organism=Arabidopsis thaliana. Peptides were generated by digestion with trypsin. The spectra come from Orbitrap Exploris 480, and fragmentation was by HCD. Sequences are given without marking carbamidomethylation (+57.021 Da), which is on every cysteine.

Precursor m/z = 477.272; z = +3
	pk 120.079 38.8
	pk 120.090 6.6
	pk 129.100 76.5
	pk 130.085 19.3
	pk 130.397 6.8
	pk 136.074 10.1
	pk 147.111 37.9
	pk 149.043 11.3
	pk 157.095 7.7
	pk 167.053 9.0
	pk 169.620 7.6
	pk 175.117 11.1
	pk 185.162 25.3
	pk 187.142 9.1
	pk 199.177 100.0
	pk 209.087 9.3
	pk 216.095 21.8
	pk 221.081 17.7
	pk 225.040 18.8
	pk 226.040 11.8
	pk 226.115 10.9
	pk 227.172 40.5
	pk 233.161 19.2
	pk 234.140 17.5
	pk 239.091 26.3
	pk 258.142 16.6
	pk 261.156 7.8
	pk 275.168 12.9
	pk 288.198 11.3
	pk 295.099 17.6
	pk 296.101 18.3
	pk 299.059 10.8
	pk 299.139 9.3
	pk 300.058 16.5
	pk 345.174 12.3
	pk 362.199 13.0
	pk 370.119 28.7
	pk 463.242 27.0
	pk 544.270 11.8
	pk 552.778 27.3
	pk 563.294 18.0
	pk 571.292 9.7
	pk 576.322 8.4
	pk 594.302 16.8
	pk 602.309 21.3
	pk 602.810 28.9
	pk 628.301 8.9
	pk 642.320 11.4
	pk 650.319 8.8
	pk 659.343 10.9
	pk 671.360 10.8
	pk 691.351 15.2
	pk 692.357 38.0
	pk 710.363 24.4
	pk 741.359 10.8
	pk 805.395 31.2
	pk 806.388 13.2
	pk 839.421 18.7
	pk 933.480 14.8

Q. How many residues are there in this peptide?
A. Residue count: 13.

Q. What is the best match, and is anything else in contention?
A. LLVGNKNDLTSQK
ID confidence: 99%
Runners-up: none found

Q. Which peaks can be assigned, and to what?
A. {"y1-H2O": 129.100, "y1-NH3": 130.085, "y1": 147.111, "a2": 199.177, "b2": 227.172, "y2-NH3": 258.142, "y2": 275.168, "y3-NH3": 345.174, "y3": 362.199, "y4": 463.242, "y10-NH3²⁺": 544.270, "y10²⁺": 552.778, "y5": 576.322, "y11²⁺": 602.309, "y11²⁺ 13C": 602.810, "y6": 691.351, "y7": 805.395, "y8": 933.480}